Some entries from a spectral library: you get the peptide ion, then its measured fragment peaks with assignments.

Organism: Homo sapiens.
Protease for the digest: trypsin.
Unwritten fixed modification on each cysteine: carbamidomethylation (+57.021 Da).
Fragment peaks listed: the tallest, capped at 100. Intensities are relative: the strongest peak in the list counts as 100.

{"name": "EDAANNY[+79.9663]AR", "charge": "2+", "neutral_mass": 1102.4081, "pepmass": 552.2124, "peak_list": [[717.272, 100, "y5"], [788.309, 82, "y6"], [603.229, 78, "y4"], [700.244, 44, "y5-NH3"], [859.346, 42, "y7"], [489.186, 29, "y3"], [771.285, 21, "y6-NH3"], [728.238, 18], [316.117, 14, "b3"], [683.217, 13], [799.278, 12], [974.371, 11, "y8"], [754.257, 11], [298.105, 10, "b3-H2O"], [369.141, 7, "b4-H2O"], [1068.380, 7], [586.204, 7, "y4-NH3"], [386.146, 7, "y6-NH3++"], [717.302, 7], [1050.366, 7], [717.276, 6], [613.219, 6], [842.318, 6, "y7-NH3"], [270.110, 5], [682.232, 5], [985.342, 5], [341.148, 5], [569.178, 5], [1103.412, 5, "parent"], [603.260, 5], [245.083, 5], [718.252, 4], [859.384, 4], [754.279, 4], [1085.409, 4], [252.102, 3], [841.333, 3], [700.278, 3], [1031.356, 3], [779.385, 3], [614.198, 3], [957.344, 3, "y8-NH3"], [569.174, 3], [597.220, 2], [1032.340, 2], [708.339, 2], [246.161, 2], [963.370, 2], [823.232, 2], [637.300, 2], [699.256, 2], [585.224, 2], [971.375, 2], [492.683, 2], [501.195, 2, "b5"], [753.275, 2], [727.277, 2], [840.257, 2, "b7-H2O"], [351.130, 2], [455.095, 2], [771.328, 2], [298.121, 2], [771.308, 2], [788.345, 2], [280.091, 2], [770.308, 2], [323.138, 2], [858.269, 2, "b7"], [788.356, 2], [543.156, 2], [799.309, 2], [493.176, 2], [974.409, 2], [870.315, 2], [597.172, 2], [465.175, 2], [489.217, 2], [967.324, 1], [771.323, 1], [829.286, 1], [472.662, 1], [526.140, 1], [500.170, 1], [596.187, 1], [1103.447, 1], [413.151, 1], [438.072, 1], [367.127, 1], [466.161, 1], [508.181, 1], [781.262, 1], [482.141, 1], [690.333, 1], [390.641, 1], [350.628, 1, "y5-NH3++"], [886.310, 1], [691.324, 1], [438.162, 1], [943.402, 1], [245.098, 1]]}
Match confidence: confident, 99%